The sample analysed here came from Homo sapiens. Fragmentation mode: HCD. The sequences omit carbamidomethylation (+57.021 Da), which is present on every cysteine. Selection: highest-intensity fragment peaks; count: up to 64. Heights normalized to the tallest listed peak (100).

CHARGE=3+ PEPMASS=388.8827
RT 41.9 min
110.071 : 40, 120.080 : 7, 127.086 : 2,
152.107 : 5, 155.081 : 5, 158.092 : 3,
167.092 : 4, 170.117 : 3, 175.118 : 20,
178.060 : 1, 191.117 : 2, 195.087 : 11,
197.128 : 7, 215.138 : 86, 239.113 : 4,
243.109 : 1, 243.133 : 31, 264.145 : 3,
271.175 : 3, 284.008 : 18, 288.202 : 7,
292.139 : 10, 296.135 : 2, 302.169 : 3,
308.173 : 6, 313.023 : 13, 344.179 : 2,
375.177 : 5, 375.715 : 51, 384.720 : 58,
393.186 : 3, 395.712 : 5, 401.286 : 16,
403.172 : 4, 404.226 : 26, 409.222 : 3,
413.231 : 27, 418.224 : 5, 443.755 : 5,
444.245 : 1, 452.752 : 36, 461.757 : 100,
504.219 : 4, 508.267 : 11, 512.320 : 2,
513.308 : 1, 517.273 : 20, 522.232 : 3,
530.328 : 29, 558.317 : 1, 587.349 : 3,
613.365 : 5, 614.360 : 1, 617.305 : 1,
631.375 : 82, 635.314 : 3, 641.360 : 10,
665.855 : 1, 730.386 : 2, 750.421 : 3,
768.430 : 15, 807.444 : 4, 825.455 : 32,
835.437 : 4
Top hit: LEPGHTELLR (confidence 0.99)
Modifications: none
Chemical formula: C51H85N15O16
Bond coverage: 8 of 9
Protein: FAS-associated death domain protein (FADD, Q13158)
Stretches of unproven order: L1-E2
Fragment matches:
  175.12 y1
  288.20 y2
  401.29 y3
  530.33 y4
  631.38 y5
  768.43 y6
  384.72 y6^2
  825.46 y7
  413.23 y7^2
  461.76 y8^2
  308.17 y8^3
  243.13 b2
  635.31 b6
  158.09 y1-NH3
  271.18 y2-NH3
  512.32 y4-H2O
  613.37 y5-H2O
  750.42 y6-H2O
  375.72 y6-H2O^2
  807.44 y7-H2O
  404.23 y7-H2O^2
  452.75 y8-H2O^2
  517.27 y9-H2O^2
  617.31 b6-H2O
  215.14 a2
  127.09 internal PG-CO
  155.08 internal PG
  167.09 internal GH-CO
  195.09 internal GH
  239.11 internal HT
  292.14 internal PGH
  296.14 internal GHT
  344.18 internal TEL
  393.19 internal PGHT
  522.23 internal PGHTE
  110.07 imm. H